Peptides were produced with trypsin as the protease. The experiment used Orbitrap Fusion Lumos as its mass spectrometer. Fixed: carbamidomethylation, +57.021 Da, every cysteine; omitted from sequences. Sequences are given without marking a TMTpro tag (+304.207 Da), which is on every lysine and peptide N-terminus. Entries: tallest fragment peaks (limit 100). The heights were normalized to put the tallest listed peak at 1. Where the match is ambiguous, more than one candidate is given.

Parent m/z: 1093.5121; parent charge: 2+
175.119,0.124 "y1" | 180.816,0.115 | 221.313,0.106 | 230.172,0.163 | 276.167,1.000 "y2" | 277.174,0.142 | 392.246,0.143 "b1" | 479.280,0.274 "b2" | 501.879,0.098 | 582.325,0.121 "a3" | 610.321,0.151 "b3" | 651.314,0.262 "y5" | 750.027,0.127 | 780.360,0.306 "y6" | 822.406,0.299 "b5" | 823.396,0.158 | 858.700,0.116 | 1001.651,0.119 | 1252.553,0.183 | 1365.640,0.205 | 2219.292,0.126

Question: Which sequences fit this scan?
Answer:
1. SSMPDLPGAMDEPYDTR: 0.99

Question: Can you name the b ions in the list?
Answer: b1, b2, b3 and b5.